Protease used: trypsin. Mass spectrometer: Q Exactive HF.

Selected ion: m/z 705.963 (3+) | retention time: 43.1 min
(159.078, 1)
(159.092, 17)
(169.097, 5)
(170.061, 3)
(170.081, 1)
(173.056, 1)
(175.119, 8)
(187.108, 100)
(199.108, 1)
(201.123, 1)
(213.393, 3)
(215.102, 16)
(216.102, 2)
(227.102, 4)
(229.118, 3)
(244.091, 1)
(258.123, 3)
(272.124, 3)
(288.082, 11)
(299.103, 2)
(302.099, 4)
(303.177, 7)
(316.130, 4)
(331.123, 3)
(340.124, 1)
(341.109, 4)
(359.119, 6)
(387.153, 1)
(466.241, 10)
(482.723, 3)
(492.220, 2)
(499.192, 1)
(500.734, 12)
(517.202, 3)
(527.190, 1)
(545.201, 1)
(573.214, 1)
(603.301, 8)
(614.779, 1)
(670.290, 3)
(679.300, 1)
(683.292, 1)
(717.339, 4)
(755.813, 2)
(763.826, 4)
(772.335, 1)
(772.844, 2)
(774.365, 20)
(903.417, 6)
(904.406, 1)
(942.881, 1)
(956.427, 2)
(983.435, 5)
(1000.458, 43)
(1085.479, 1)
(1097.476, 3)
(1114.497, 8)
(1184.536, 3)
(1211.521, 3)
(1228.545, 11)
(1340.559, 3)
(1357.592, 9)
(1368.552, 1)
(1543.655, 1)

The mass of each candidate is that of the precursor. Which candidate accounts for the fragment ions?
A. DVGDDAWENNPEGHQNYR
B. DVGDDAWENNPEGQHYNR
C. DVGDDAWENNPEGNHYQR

Option C, DVGDDAWENNPEGNHYQR. A count of matched b and y ions gives 17 for A, 17 for B and 20 for C.

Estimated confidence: 0.99
Annotation: [(159.092, "immonium W"), (173.056, "int(GD)"), (175.119, "y1"), (187.108, "a2"), (199.108, "int(PE-CO)"), (215.102, "b2"), (227.102, "int(PE)"), (244.091, "int(EN)"), (258.123, "int(AW)"), (272.124, "b3"), (288.082, "int(GDD)"), (302.099, "int(DDA)"), (303.177, "y2"), (316.130, "int(WE)"), (359.119, "int(GDDA)"), (387.153, "b4"), (466.241, "y3"), (492.220, "y8-NH3++"), (500.734, "y8++"), (573.214, "b6"), (603.301, "y4"), (614.779, "y10++"), (670.290, "y11-H2O++"), (679.300, "y11++"), (717.339, "y5"), (763.826, "y12-NH3++"), (772.335, "y12++"), (774.365, "y6"), (903.417, "y7"), (942.881, "y16-NH3++"), (983.435, "y8-NH3"), (1000.458, "y8"), (1097.476, "y9-NH3"), (1114.497, "y9"), (1211.521, "y10-NH3"), (1228.545, "y10"), (1340.559, "y11-NH3"), (1357.592, "y11"), (1543.655, "y12")]